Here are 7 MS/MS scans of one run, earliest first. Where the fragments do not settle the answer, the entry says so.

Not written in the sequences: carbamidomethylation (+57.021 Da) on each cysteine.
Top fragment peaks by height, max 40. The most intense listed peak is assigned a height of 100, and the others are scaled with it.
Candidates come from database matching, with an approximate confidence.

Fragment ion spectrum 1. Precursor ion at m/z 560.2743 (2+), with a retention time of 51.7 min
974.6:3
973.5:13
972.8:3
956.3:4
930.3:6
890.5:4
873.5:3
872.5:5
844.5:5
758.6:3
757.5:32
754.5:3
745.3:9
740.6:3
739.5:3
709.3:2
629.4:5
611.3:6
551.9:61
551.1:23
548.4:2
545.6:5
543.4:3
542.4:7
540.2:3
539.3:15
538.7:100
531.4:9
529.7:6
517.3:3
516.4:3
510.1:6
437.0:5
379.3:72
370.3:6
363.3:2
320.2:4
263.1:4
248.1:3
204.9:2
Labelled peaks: {"b2": 248.1, "b3": 363.3, "y6++": 379.3, "y7++": 437.0, "y4": 531.4, "prec-H2O++": 551.1, "y6-H2O": 739.5, "b6": 745.3, "y6": 757.5, "y6 isotope": 758.6, "b7": 844.5, "y7": 872.5, "y7 isotope": 873.5, "b8": 973.5, "b8 isotope": 974.6}
Candidate: (carb)-GFDPERVEK - fairly high
Theoretical neutral mass: 1118.5356 Da; Precursor error: -1.4 ppm; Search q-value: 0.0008; Neutral mass: 1118.534 Da

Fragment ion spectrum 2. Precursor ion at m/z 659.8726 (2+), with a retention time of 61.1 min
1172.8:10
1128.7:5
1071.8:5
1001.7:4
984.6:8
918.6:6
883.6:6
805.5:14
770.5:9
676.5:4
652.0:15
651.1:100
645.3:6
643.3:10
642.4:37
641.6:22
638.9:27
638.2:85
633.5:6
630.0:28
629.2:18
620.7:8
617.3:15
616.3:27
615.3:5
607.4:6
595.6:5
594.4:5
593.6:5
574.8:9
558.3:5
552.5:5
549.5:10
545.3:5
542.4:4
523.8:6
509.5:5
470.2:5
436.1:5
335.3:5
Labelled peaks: {"y3": 335.3, "b4": 542.4, "y5": 549.5, "y10++": 574.8, "b5": 641.6, "prec-H2O++": 651.1, "b6": 770.5, "b7": 883.6, "b8": 984.6, "b9": 1071.8, "b10": 1172.8}
Candidate: (carb)-QTIRVELTSTK - fairly high
Theoretical neutral mass: 1317.7252 Da; Precursor error: +4.1 ppm; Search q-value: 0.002; Protein's organism: Bacillus subtilis; Neutral mass: 1317.731 Da

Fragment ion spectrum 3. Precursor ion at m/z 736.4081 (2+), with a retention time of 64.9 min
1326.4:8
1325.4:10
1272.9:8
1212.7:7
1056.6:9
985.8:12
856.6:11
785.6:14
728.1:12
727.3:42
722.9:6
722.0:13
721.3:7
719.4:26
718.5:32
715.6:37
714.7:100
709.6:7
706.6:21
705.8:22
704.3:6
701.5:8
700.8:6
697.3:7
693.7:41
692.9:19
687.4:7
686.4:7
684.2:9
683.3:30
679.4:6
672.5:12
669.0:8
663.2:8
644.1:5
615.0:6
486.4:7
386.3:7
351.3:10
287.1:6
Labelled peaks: {"b3": 287.1, "y4": 486.4, "y6": 714.7, "y6 isotope": 715.6, "prec-H2O++": 727.3, "y7": 785.6, "y8": 856.6, "y9": 985.8, "y10": 1056.6, "b12": 1212.7, "y12": 1272.9}
Candidate: AQSEAEAAGK(carb)IIIK - fairly high
Theoretical neutral mass: 1470.8042 Da; Precursor error: -1.7 ppm; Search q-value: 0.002; Protein's organism: Bacillus subtilis; Neutral mass: 1470.802 Da

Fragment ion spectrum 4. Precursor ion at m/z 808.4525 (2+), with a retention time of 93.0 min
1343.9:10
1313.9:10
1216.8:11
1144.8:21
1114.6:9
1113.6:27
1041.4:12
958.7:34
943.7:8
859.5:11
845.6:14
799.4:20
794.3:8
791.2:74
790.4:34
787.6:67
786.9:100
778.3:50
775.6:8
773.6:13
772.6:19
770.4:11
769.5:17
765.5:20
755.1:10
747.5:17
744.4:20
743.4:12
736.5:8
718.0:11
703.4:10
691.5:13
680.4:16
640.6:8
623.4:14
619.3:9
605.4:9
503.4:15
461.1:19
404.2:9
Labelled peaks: {"y3": 404.2, "y4": 503.4, "y6": 744.4, "prec-H2O++": 799.4, "y7": 845.6, "y8": 958.7, "b11": 1113.6, "b11 isotope": 1114.6, "y10": 1144.8, "y13": 1343.9}
Candidate: (carb)-KTAGASVLTQLVQEK - low or K(carb)TAGASVLTQLVQEK - very low
Neutral mass: 1614.890 Da

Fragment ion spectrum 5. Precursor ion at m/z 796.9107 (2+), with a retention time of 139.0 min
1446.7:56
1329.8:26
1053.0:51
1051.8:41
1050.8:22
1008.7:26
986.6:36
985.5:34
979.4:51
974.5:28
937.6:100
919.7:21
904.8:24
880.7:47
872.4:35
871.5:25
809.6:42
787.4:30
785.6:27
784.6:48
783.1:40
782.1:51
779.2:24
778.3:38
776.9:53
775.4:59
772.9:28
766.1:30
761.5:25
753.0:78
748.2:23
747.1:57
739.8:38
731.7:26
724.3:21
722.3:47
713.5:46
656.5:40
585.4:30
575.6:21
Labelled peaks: {"y5": 575.6, "b5": 585.4, "b6": 656.5, "b7": 713.5, "b8": 784.6, "b8 isotope": 785.6, "y7": 809.6, "b9": 871.5, "y8": 880.7, "y9-H2O": 919.7, "y9": 937.6, "y10": 1008.7, "b13-H2O": 1329.8, "b14": 1446.7}
Candidate: (carb)-AVLEEAGASFETVVK - medium
Neutral mass: 1591.807 Da

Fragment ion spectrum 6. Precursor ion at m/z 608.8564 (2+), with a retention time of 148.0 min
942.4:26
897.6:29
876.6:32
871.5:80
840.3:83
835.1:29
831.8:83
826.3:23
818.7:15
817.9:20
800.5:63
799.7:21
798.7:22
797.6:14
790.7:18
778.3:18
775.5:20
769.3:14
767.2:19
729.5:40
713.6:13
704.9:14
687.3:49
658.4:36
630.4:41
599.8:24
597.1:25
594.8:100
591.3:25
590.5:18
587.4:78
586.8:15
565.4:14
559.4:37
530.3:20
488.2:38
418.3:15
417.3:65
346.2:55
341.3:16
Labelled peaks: {"b3": 341.3, "y3": 346.2, "y4": 417.3, "y4 isotope": 418.3, "y5": 530.3, "b5": 559.4, "y6": 587.4, "prec-H2O++": 599.8, "b6": 630.4, "y7": 658.4, "y8": 729.5, "b8": 800.5, "b9": 871.5, "y9": 876.6}
Candidate: (carb)-IALFAAGLAAQK - fairly high
Theoretical neutral mass: 1215.6976 Da; Precursor error: +0.6 ppm; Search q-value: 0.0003; Protein's organism: Bacillus subtilis; Neutral mass: 1215.698 Da

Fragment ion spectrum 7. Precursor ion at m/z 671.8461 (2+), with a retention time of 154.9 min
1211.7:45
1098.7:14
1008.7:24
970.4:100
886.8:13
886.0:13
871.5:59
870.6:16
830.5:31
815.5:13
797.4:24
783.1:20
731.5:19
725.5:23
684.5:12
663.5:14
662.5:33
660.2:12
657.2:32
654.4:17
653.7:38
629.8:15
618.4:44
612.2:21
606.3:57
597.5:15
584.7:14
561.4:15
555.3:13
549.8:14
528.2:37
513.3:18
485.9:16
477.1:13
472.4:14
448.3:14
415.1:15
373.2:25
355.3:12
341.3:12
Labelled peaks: {"y3-H2O": 355.3, "y3": 373.2, "b3": 415.1, "y4": 472.4, "b4": 528.2, "b5": 657.2, "prec-H2O++": 662.5, "y7-H2O": 797.4, "y7": 815.5, "b7": 871.5, "b8": 970.4, "b10": 1211.7}
Candidate: (carb)-NEQLEDVVQLI - fairly high
Theoretical neutral mass: 1341.6776 Da; Precursor error: +0.0 ppm; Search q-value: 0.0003; Protein's organism: Bacillus subtilis; Neutral mass: 1341.678 Da

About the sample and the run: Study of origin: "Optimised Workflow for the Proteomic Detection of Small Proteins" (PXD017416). This sample is of Bacillus subtilis subsp. subtilis str. 168 origin. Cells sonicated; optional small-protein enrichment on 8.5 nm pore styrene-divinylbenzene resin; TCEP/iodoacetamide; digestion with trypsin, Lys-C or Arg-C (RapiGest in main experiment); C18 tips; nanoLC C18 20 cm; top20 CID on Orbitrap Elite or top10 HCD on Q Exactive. Conditions of this sample: strain: 168 trp+; material: cells; extract: Lys-C digest; method: LTQ Orbitrap Elite, CID. Enzyme: trypsin. For these spectra the fragmentation method was CID. The fragment scans are low resolution (about ±0.5 m/z).